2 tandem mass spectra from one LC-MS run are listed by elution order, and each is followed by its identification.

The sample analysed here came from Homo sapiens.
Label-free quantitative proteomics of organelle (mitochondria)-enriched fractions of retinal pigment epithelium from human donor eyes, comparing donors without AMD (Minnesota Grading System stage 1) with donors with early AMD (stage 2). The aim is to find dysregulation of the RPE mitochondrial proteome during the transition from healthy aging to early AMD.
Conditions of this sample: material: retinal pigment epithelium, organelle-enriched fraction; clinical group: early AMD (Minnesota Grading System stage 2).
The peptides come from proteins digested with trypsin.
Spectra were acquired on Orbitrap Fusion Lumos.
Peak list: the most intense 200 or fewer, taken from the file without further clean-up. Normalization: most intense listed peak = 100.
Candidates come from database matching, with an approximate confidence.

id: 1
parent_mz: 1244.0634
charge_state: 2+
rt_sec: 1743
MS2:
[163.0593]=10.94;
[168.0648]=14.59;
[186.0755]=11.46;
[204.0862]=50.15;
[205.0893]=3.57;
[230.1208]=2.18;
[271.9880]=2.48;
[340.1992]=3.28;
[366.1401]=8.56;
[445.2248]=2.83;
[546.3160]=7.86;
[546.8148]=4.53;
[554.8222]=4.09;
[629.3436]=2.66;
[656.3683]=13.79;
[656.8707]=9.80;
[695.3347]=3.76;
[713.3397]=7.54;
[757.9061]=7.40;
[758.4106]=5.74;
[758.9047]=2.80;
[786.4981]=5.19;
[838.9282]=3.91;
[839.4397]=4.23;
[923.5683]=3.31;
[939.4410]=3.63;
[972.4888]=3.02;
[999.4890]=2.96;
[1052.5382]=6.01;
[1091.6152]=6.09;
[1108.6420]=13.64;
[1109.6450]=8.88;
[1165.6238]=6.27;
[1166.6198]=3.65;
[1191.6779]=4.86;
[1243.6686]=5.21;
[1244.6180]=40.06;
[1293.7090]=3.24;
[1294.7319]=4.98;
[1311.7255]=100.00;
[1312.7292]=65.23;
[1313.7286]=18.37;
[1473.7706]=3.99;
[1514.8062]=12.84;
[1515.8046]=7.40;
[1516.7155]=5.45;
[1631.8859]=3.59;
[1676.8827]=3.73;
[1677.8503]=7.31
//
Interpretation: AN(+1378.48)HSGAVVLLK
Confidence: probable, 90%
Annotation:
| m/z | ion |
|---|---|
| 168.06 | ox HexNAc-2H2O |
| 186.08 | ox HexNAc-H2O |
| 204.09 | ox HexNAc |
| 205.09 | ox HexNAc iso1 |
| 366.14 | ox HexHexNAc |
| 554.82 | Y0++ |
| 656.37 | Y1++ |
| 656.87 | Y1++ iso1 |
| 757.91 | Y2++ |
| 758.41 | Y2++ iso1 |
| 786.50 | y8 |
| 838.93 | Y3++ |
| 923.57 | y9 |
| 1108.64 | Y0 |
| 1109.65 | Y0 iso1 |
| 1311.73 | Y1 |
| 1312.73 | Y1 iso1 |
| 1313.73 | Y1 iso2 |
| 1514.81 | Y2 |
| 1515.80 | Y2 iso1 |
| 1676.88 | Y3 |

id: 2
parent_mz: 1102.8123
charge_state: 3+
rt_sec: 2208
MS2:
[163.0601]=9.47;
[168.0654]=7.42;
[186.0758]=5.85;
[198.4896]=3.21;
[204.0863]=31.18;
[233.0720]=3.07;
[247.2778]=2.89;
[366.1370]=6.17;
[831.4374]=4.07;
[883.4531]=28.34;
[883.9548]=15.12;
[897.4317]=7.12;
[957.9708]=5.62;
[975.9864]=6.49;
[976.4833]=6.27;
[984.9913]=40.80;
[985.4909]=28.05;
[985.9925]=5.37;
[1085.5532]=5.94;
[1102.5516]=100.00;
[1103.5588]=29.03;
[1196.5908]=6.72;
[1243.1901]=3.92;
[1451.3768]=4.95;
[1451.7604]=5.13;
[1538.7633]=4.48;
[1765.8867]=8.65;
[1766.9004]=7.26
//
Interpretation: N(+1540.53)ISGVVLADHSGAFHNK
Confidence: probable, 90%
Annotation:
| m/z | ion |
|---|---|
| 168.07 | ox HexNAc-2H2O |
| 186.08 | ox HexNAc-H2O |
| 204.09 | ox HexNAc |
| 366.14 | ox HexHexNAc |
| 883.45 | Y0++ |
| 883.95 | Y0++ iso1 |
| 897.43 | y8 |
| 984.99 | Y1++ |
| 985.49 | Y1++ iso1 |
| 985.99 | Y1++ iso2 |
| 1196.59 | y11 |
| 1451.76 | y14 |
| 1538.76 | y15 |
| 1765.89 | Y0 |
| 1766.90 | Y0 iso1 |